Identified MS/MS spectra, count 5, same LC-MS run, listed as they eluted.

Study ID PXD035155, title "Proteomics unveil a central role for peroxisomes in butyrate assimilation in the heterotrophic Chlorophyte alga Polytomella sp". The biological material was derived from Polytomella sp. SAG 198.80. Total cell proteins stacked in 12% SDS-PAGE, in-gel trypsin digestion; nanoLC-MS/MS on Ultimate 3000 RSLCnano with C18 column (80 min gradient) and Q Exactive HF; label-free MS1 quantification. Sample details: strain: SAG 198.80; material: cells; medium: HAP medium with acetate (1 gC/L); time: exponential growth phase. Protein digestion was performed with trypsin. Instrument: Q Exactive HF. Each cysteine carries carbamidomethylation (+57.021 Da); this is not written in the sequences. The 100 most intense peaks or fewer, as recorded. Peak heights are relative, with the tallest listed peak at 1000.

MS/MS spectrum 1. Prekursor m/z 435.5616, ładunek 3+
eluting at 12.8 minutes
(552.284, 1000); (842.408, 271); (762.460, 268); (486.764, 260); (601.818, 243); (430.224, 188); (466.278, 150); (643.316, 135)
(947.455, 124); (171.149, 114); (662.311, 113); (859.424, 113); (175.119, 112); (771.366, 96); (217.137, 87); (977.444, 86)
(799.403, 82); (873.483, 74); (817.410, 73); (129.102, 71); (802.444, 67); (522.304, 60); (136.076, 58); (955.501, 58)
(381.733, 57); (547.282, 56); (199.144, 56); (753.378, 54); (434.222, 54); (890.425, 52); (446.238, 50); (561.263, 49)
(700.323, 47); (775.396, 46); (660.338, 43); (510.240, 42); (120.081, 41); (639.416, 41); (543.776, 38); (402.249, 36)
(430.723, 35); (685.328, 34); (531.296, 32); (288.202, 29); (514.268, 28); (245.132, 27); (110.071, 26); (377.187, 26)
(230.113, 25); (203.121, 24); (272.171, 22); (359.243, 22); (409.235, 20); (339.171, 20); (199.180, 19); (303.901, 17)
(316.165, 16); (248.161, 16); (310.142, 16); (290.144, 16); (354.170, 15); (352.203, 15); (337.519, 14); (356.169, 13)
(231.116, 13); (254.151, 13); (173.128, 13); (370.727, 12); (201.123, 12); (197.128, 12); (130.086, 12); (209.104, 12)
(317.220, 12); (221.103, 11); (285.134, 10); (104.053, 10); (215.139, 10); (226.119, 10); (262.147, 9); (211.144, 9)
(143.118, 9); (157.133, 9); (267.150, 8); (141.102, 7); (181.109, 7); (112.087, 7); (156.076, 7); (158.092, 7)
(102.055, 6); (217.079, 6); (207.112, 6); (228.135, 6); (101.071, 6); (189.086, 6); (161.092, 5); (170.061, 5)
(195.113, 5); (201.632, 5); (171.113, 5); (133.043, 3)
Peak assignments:
175.119	y1 +R
290.144	y2 +D
195.113	y3^2+ +V
446.238	y4 +G
561.263	y5 +D
802.444	y7 +IK
873.483	y8 +A
337.519	y9^3+ +H
430.224	b7^2+
158.092	y1-17
842.408	b7-17
267.150	a2
110.071	imm(H)
112.087	imm(R-17)
120.081	imm(F)
430.723	b7^2+ isotope
Proposed peptide: FFHAIKDGVDR
Confidence: secure
Share of listed intensity explained: 18%
Neutral mass: 1303.663 Da
Order taken from the database: I5-K6

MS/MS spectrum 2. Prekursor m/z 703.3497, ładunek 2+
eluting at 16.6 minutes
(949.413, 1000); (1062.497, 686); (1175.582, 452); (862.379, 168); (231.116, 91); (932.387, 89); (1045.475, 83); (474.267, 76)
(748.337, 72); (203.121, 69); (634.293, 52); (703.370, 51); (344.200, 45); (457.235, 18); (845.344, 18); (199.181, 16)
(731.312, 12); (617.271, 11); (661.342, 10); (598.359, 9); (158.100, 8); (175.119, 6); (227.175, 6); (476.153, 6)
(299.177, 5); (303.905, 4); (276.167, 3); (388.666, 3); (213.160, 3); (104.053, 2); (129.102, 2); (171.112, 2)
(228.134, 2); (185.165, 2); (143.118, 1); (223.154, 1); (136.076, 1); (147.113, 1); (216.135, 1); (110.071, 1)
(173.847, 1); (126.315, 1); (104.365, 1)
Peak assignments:
175.119	y1 +R
276.167	y2 +T
474.267	y4 +PT
634.293	y5 +C
748.337	y6 +N
862.379	y7 +N
949.413	y8 +S
1062.497	y9 +I
1175.582	y10 +I
231.116	b2 +MV
344.200	b3 +I
457.235	y4-17
617.271	y5-17
731.312	y6-17
932.387	y8-17
1045.475	y9-17
203.121	a2
185.165	internal-VI-28
199.181	internal-II-28
213.160	internal-VI
227.175	internal-II
476.153	internal-SNNC
104.053	imm(M)
Proposed peptide: MVIISNNCPTTR
Confidence: secure
Share of listed intensity explained: 96%
Neutral mass: 1404.685 Da
Order taken from the database: M1-V2, P9-T10

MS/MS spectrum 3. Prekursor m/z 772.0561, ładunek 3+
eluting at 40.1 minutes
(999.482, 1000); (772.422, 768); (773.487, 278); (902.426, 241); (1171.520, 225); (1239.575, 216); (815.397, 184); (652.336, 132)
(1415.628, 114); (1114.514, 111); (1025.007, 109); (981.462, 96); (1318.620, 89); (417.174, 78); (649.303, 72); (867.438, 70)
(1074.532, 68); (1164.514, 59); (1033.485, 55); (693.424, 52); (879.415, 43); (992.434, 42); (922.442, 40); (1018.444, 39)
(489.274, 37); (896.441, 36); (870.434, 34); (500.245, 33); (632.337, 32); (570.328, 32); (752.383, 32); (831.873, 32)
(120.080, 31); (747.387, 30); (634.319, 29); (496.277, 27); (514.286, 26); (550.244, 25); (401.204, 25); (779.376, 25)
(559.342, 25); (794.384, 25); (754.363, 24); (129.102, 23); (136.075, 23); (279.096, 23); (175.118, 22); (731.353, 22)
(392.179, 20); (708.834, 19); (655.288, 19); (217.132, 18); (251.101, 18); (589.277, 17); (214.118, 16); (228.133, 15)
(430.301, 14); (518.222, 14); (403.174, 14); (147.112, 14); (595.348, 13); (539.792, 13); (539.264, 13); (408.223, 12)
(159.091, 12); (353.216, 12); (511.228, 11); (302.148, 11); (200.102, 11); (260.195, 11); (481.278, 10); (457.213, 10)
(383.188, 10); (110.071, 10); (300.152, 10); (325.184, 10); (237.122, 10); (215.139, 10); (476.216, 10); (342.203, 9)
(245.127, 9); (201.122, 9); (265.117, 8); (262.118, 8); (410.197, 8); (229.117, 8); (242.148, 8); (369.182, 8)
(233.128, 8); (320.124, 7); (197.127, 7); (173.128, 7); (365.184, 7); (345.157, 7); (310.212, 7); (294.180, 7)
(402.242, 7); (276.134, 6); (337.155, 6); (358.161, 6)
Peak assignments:
175.118	y1 +R
402.242	y3 +NI
489.274	y4 +S
652.336	y5 +Y
815.397	y6 +Y
902.426	y7 +S
999.482	y8 +P
500.245	y8^2+
1114.514	y9 +D
1171.520	y10 +G
634.319	y5-18
981.462	y8-18
120.080	b2-18^2+
353.216	b3-17
481.278	b4-18
595.348	b5-17
693.424	b6-18
217.132	internal-PF-28
228.133	internal-NI
245.127	internal-PF
251.101	internal-SY
302.148	internal-PFG
320.124	internal-FGD
417.174	internal-PFGD
136.075	imm(Y)
Proposed peptide: QKIELVSTPFGDPSYYSNIR
Confidence: probable
Share of listed intensity explained: 45%
Neutral mass: 2313.146 Da
Order taken from the database: Q1-F10, N18-I19

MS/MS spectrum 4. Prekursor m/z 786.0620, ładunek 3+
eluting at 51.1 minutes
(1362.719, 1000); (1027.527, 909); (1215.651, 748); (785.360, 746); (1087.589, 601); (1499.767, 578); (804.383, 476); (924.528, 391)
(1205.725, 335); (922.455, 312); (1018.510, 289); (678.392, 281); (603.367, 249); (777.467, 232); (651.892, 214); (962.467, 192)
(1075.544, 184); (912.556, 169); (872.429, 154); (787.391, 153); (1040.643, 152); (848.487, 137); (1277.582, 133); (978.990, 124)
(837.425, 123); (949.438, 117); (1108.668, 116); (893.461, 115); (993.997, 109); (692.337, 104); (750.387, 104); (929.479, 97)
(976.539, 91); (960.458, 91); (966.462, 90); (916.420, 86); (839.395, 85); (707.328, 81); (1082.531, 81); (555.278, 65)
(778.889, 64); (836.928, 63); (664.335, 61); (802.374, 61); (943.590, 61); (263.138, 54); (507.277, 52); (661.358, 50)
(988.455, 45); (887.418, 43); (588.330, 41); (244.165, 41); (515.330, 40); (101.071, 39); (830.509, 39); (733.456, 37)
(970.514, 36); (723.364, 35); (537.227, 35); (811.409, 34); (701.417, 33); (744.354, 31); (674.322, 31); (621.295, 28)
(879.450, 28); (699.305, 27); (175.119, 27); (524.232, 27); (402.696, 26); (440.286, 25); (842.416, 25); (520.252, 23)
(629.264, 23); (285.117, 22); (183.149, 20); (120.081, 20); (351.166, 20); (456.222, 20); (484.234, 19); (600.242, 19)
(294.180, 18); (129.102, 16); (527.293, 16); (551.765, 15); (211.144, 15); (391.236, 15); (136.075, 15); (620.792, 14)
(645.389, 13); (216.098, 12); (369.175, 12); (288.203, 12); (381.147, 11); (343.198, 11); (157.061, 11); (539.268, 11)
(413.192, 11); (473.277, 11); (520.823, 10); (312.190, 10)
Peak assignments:
175.119	y1 +R
288.203	y2 +L
515.330	y4 +QV
678.392	y5 +Y
777.467	y6 +V
924.528	y7 +F
1087.589	y8 +Y
1215.651	y9 +Q
1362.719	y10 +F
1499.767	y11 +H
750.387	y11^2+
922.455	y14^2+ +TNE
978.990	y15^2+ +L
1027.527	y16^2+ +P
661.358	y5-17
157.061	b2-18
285.117	b3-18
839.395	b8-18
1082.531	b18-18^2+
183.149	internal-PL-28
211.144	internal-PL
216.098	internal-SQ
263.138	internal-VY
294.180	internal-PLT-18
312.190	internal-PLT
413.192	internal-HFQ
555.278	internal-PLTNE
692.337	internal-PLTNEH
101.071	imm(Q)
120.081	imm(F)
136.075	imm(Y)
Proposed peptide: SSQPLTNEHFQYFVYQVLR
Confidence: secure
Share of listed intensity explained: 50%
Neutral mass: 2355.164 Da
Order taken from the database: S1-Q3, T6-E8, Q16-V17

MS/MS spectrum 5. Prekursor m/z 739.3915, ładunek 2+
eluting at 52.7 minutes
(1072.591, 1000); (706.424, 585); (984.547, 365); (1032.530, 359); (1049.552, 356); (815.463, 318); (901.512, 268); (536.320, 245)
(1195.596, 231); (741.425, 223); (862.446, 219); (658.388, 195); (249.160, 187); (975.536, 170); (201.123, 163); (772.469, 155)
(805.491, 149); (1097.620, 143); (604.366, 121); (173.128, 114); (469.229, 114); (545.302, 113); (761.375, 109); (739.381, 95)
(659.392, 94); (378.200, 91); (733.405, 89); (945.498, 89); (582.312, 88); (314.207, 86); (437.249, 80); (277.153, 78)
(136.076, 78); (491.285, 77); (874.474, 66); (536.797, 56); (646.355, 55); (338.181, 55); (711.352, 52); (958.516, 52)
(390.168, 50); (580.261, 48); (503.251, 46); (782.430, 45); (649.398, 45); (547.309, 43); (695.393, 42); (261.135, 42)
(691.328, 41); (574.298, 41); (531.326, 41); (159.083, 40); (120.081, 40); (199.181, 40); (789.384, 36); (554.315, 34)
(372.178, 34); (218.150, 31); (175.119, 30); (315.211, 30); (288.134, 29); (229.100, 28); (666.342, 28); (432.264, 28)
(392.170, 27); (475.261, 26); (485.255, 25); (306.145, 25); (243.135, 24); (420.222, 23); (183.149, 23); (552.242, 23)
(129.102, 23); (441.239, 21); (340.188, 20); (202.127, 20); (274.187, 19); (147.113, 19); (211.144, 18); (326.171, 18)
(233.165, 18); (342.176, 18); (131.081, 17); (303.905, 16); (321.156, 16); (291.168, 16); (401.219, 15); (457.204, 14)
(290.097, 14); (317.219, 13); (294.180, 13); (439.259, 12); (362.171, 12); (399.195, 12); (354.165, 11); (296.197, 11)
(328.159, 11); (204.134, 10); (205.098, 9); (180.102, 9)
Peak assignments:
147.113	y1 +K
204.134	y2 +G
291.168	y3 +S
378.200	y4 +S
491.285	y5 +L
604.366	y6 +I
733.405	y7 +E
862.446	y8 +E
975.536	y9 +L
1072.591	y10 +P
536.797	y10^2+
277.153	b2 +YL
503.251	b4 +EP
129.102	y1-18
958.516	y9-17
249.160	a2
296.197	internal-ILS-18
314.207	internal-ILS
340.188	internal-LEP
354.165	internal-LEE-18
372.178	internal-LEE
469.229	internal-EPLE
582.312	internal-PLEEI
695.393	internal-PLEEIL
136.076	imm(Y)
315.211	internal-ILS isotope
Proposed peptide: YLEPLEEILSSGK
Confidence: secure
Share of listed intensity explained: 32%
Neutral mass: 1476.768 Da
Order taken from the database: Y1-L2